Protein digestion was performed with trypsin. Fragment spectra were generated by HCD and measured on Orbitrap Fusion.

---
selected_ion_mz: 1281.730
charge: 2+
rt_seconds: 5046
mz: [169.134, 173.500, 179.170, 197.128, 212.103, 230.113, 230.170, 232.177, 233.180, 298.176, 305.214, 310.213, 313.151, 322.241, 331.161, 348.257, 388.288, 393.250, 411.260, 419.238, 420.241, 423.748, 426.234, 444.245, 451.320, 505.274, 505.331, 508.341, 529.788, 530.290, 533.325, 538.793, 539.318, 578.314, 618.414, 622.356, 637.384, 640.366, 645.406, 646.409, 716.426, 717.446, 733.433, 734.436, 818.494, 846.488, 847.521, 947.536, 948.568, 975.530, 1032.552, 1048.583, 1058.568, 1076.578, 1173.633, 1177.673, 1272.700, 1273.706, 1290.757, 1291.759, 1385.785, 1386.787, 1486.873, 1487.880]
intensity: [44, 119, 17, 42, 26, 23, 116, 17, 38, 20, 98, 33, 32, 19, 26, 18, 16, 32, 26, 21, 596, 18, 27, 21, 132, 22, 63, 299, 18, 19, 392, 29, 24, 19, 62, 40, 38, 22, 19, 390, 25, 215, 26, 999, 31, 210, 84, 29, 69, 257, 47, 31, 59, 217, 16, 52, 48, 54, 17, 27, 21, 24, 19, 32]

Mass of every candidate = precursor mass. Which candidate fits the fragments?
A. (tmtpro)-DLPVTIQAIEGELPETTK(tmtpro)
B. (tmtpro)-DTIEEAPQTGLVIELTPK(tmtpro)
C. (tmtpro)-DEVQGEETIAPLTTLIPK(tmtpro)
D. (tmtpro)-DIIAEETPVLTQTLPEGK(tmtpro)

Answer: D

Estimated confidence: 99%
Peaks accounted for: 451.320 = y1 +K(tmtpro), 508.341 = y2 +G, 637.384 = y3 +E, 734.436 = y4 +P, 847.521 = y5 +L, 948.568 = y6 +T, 1177.673 = y8 +TQ, 1290.757 = y9 +L, 1486.873 = y11 +PV, 420.241 = b1 +(tmtpro)-D, 533.325 = b2 +I, 646.409 = b3 +I, 717.446 = b4 +A, 846.488 = b5 +E, 975.530 = b6 +E, 1076.578 = b7 +T, 1173.633 = b8 +P, 1272.700 = b9 +V, 1385.785 = b10 +L, 716.426 = y4-H2O, 1058.568 = b7-H2O, 505.331 = a2, 618.414 = a3, 818.494 = a5, 947.536 = a6, 1048.583 = a7, 169.134 = int(PV-CO), 197.128 = int(PV), 212.103 = int(TQ-H2O), 230.113 = int(TQ), 298.176 = int(TPV), 310.213 = int(PVL), 313.151 = int(TQT-H2O), 331.161 = int(TQT), 411.260 = int(TPVL), 444.245 = int(LTQT), 539.318 = int(PVLTQ), 640.366 = int(PVLTQT), 305.214 = intact tag, 1273.706 = b9 isotope, 1386.787 = b10 isotope, 1487.880 = y11 isotope